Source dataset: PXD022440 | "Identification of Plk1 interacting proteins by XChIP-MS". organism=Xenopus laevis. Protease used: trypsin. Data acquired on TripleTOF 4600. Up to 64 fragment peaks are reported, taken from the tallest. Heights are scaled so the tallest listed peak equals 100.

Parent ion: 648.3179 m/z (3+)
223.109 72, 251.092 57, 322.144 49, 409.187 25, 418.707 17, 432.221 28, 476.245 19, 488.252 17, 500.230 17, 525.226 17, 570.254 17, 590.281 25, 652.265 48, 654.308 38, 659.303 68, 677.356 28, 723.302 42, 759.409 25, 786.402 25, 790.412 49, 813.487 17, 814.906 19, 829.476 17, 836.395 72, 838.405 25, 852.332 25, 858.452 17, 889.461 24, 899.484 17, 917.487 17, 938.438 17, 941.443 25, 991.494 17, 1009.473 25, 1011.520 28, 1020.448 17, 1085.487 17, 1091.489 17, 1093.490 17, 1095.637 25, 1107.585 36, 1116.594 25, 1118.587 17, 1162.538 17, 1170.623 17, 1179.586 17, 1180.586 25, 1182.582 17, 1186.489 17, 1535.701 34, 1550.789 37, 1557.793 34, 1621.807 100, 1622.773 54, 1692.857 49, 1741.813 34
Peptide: SYAAQDKPFVLAENM[+15.9949]DK
Estimated probability: 90%
Other possibilities: none
Calculated mass: 1941.9142 Da | Matched intensity: 40% | Backbone bonds with an ion: 8 of 16 | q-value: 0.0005 | Neutral mass: 1941.932 Da | Order not fixed by the main ion series: S1-Y2, Q5-K7, P8-V10, E13-N14, M15-K17
Annotation: a2 at 223.109, b3 at 322.144, y3 at 409.187, y7(2+) at 418.707, y10(2+) at 590.281, y5 at 652.265, y6-CH4SO at 659.303, y6 at 723.302, y7 at 836.395, y15-NH3(2+) at 838.405, y10-NH3 at 1162.538, y10 at 1179.586, y13 at 1550.789, y14 at 1621.807, y15 at 1692.857